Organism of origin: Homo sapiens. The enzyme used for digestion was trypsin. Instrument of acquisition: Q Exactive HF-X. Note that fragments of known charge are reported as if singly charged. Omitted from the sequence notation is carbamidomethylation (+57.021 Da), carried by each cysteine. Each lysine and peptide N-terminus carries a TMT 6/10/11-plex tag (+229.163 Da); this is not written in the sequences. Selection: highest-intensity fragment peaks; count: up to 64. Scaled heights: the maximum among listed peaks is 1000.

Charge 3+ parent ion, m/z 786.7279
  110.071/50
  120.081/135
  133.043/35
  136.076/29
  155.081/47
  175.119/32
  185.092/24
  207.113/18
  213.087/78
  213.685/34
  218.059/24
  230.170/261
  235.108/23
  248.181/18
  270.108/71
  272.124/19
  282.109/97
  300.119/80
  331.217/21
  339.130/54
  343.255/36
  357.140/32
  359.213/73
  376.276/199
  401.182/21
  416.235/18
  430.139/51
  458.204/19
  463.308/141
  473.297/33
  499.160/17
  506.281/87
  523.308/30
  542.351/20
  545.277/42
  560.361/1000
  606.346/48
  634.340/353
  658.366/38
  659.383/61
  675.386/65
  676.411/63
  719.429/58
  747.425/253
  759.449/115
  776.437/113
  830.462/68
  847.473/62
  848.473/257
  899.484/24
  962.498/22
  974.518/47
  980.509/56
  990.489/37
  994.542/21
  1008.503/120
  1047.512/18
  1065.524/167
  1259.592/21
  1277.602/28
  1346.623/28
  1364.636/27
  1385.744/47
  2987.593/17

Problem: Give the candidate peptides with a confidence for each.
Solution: EFQITCGPDSFATDPSK
Probability correct: 0.99
Alternative assignments: none found

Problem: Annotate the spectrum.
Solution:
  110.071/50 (n/a)
  120.081/135 (imm F)
  133.043/35 (imm C(cam))
  136.076/29 (n/a)
  155.081/47 (internal GP)
  175.119/32 (n/a)
  185.092/24 (internal PS)
  207.113/18 (internal SF-CO)
  213.087/78 (internal PD)
  213.685/34 (n/a)
  218.059/24 (internal CG)
  230.170/261 (cleaved tag)
  235.108/23 (internal SF)
  248.181/18 (n/a)
  270.108/71 (internal GPD)
  272.124/19 (n/a)
  282.109/97 (internal PDS-H2O)
  300.119/80 (internal PDS)
  331.217/21 (a1)
  339.130/54 (n/a)
  343.255/36 (n/a)
  357.140/32 (internal GPDS)
  359.213/73 (b1)
  376.276/199 (y1)
  401.182/21 (n/a)
  416.235/18 (n/a)
  430.139/51 (internal CGPD)
  458.204/19 (n/a)
  463.308/141 (y2)
  473.297/33 (n/a)
  499.160/17 (n/a)
  506.281/87 (b2)
  523.308/30 (n/a)
  542.351/20 (y3-H2O)
  545.277/42 (n/a)
  560.361/1000 (y3)
  606.346/48 (a3)
  634.340/353 (b3)
  658.366/38 (y4-NH3)
  659.383/61 (n/a)
  675.386/65 (y4)
  676.411/63 (n/a)
  719.429/58 (a4)
  747.425/253 (b4)
  759.449/115 (n/a)
  776.437/113 (y5)
  830.462/68 (b5-H2O)
  847.473/62 (y6)
  848.473/257 (b5)
  899.484/24 (n/a)
  962.498/22 (n/a)
  974.518/47 (n/a)
  980.509/56 (a6)
  990.489/37 (b6-H2O)
  994.542/21 (y7)
  1008.503/120 (b6)
  1047.512/18 (b7-H2O)
  1065.524/167 (b7)
  1259.592/21 (b9-H2O)
  1277.602/28 (b9)
  1346.623/28 (b10-H2O)
  1364.636/27 (b10)
  1385.744/47 (n/a)
  2987.593/17 (n/a)

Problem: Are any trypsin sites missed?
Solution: No site was missed.

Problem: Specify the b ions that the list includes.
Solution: b1, b2, b3, b4, b5, b6, b7, b9 and b10.

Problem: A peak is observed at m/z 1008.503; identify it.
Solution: Peak at m/z 1008.503, assigned b6: the first 6 residues (EFQITC), charge 1+.